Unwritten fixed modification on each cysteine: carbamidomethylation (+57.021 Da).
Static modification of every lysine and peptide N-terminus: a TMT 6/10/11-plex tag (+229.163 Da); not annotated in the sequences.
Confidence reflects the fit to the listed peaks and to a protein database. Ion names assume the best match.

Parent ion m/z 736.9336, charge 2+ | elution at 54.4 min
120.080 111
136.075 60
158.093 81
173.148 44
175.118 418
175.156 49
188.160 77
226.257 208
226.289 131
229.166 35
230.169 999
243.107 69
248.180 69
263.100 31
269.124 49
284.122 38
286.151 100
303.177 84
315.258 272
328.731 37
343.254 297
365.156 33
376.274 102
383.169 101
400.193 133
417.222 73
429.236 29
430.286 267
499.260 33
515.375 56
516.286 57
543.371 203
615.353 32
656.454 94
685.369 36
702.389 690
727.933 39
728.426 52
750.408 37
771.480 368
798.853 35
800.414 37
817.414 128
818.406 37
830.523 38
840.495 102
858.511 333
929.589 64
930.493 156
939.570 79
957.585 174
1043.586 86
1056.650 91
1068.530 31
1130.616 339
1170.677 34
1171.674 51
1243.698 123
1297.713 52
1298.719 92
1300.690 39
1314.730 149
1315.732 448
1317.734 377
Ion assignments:
| m/z | ion |
|---|---|
| 175.118 | y1+ |
| 303.177 | y2+ |
| 417.222 | y3+ |
| 516.286 | y4+ |
| 615.353 | y5+ |
| 702.389 | y6+ |
| 817.414 | y7+ |
| 930.493 | y8+ |
| 1043.586 | y9+ |
| 1130.616 | y10+ |
| 343.254 | b1+ |
| 430.286 | b2+ |
| 543.371 | b3+ |
| 656.454 | b4+ |
| 771.480 | b5+ |
| 858.511 | b6+ |
| 957.585 | b7+ |
| 1056.650 | b8+ |
| 1170.677 | b9+ |
| 158.093 | y1-NH3+ |
| 286.151 | y2-NH3+ |
| 400.193 | y3-NH3+ |
| 499.260 | y4-NH3+ |
| 685.369 | y6-NH3+ |
| 840.495 | b6-H2O+ |
| 939.570 | b7-H2O+ |
| 315.258 | a1+ |
| 515.375 | a3+ |
| 830.523 | a6+ |
| 929.589 | a7+ |
| 727.933 | p-H2O++ |
| 728.426 | p-NH3++ |
| 243.107 | internal NQ |
| 429.236 | internal SLLD |
| 230.169 | whole tag |
Top candidate: LSLLDSVVNQR
Confidence: very strong, 99%
Calculated monoisotopic mass: 1471.8561 Da; Precursor error: -2.4 ppm; Intensity explained: 69%; Source protein: Nesprin-1 (SYNE1, Q8NF91); Residues: 6465-6475; Observed mass: 1471.853 Da

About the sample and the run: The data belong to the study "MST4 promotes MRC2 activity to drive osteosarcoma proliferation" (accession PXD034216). The sample derives from Homo sapiens. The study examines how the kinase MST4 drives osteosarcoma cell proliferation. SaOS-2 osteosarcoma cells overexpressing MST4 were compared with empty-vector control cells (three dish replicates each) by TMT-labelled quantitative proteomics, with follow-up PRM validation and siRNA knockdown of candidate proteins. Protease: trypsin. MS instrument: Orbitrap Fusion | fragmentation: HCD.